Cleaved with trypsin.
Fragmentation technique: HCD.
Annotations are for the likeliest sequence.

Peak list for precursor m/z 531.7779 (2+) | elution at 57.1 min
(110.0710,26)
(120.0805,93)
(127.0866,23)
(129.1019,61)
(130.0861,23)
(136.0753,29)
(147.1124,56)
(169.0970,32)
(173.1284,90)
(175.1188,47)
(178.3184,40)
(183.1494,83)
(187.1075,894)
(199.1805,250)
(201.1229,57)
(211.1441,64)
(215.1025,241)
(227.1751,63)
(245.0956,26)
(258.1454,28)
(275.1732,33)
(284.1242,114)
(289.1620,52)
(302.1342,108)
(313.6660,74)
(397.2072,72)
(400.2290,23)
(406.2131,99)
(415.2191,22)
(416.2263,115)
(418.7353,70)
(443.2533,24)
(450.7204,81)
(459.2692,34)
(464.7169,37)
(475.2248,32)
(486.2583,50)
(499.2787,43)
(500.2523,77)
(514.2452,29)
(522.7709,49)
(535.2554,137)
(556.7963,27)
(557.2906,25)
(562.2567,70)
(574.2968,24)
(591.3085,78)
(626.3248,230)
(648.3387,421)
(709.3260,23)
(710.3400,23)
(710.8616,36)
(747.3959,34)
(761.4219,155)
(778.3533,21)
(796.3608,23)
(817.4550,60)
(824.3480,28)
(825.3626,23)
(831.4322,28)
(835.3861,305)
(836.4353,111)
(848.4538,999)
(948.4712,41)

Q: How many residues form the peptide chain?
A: 9 residues long.

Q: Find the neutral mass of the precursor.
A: By the relation M = (m/z − 1.00728) × 2, M is 1061.541 Da.

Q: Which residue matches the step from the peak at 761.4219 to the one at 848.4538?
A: Here the gap is 87.0319, a match for serine (S) with its residue mass of 87.0320.

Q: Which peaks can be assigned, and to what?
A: y1 +K (147.1124), y2 +Q (275.1732), y3 +M (406.2131), y4 +E (535.2554), y5 +L (648.3387), y6 +I (761.4219), y7 +S (848.4538), b2 +DV (215.1025), b3 +S (302.1342), b4 +I (415.2191), y1-18 (129.1019), y1-17 (130.0861), y2-17 (258.1454), y7-17 (831.4322), b3-18 (284.1242), b4-18 (397.2072), a2 (187.1075), precursor-18^2+ (522.7709), internal SI-28 (173.1284), internal IL-28 (199.1805), internal SI (201.1229), internal IL (227.1751), internal SILE (443.2533)

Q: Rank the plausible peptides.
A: DVSILEMQK (99%)

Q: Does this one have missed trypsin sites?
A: No site was missed.

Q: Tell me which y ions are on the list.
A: y1, y2, y3, y4, y5, y6 and y7.

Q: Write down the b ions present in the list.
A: b2, b3 and b4.

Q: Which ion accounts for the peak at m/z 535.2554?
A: The ion y4 accounts for m/z 535.2554: the last 4 residues (EMQK), charge 1+.